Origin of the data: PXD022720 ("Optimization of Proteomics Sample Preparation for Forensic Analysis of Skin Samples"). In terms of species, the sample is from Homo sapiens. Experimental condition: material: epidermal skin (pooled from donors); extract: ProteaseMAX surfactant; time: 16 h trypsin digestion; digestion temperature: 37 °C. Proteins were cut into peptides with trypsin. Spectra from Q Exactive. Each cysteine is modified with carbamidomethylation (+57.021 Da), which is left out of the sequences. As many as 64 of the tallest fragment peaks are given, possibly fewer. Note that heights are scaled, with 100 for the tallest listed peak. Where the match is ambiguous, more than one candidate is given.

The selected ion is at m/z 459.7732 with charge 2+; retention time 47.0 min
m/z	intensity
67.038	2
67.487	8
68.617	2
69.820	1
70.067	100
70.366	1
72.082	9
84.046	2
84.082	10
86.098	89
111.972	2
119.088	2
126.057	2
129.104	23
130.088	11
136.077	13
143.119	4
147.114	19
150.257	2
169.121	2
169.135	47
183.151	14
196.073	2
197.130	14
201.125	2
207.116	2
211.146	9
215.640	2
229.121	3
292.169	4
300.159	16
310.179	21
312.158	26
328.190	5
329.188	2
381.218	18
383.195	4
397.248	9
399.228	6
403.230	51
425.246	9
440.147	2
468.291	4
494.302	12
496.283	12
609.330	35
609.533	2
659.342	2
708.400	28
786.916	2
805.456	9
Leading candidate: LPVDIAYK
Match confidence: 99%
PTMs: none
Calculated monoisotopic mass: 917.5222 Da
Explained intensity: 92%
Protein match: Desmoplakin (DSP, P15924)
Identified fragments:
67.038	2	unknown
67.487	8	unknown
68.617	2	unknown
69.820	1	unknown
70.067	100	Imm-P
70.366	1	unknown
72.082	9	Imm-V
84.046	2	unknown
84.082	10	Imm-K-NH3
86.098	89	Imm-L/I
111.972	2	unknown
119.088	2	unknown
126.057	2	unknown
129.104	23	y1-H2O+
130.088	11	y1-NH3+
136.077	13	Imm-Y
143.119	4	unknown
147.114	19	y1+
150.257	2	unknown
169.121	2	unknown
169.135	47	int(PV-CO)
183.151	14	a2+
196.073	2	unknown
197.130	14	int(PV)
201.125	2	int(DI-CO)
207.116	2	unknown
211.146	9	b2+
215.640	2	unknown
229.121	3	int(DI)
292.169	4	y2-H2O+
300.159	16	int(DIA)
310.179	21	y2+
312.158	26	int(PVD)
328.190	5	int(VDI)
329.188	2	unknown
381.218	18	y3+
383.195	4	unknown
397.248	9	a4+
399.228	6	int(VDIA)
403.230	51	y7++
425.246	9	b4+
440.147	2	unknown
468.291	4	unknown
494.302	12	y4+
496.283	12	int(PVDIA)
609.330	35	y5+
609.533	2	unknown
659.342	2	int(PVDIAY)
708.400	28	y6+
786.916	2	unknown
805.456	9	y7+